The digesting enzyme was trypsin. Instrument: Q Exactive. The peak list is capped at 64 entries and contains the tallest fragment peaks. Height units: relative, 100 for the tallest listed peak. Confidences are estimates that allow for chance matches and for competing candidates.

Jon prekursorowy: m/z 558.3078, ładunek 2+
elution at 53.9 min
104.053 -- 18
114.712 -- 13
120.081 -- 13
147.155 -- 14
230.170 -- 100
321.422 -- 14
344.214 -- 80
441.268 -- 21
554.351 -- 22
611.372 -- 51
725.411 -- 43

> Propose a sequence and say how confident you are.
[TMT6plex]-NPLGNAGML
Estimated confidence: 0.99

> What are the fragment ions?
mz,ion
344.214,b1
441.268,b2
554.351,b3
611.372,b4
725.411,b5
104.053,immonium M
230.170,whole tag

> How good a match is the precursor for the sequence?
The error is +0.2 ppm relative to the theoretical m/z of 558.3077.

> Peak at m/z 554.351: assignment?
That's b3 at m/z 554.351, in other words the first 3 residues (NPL), charge 1+.

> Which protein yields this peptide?
Very long-chain specific acyl-CoA dehydrogenase, mitochondrial (acadvl, A0AB32TU96), residues 498 to 506.

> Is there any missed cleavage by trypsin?
None were missed.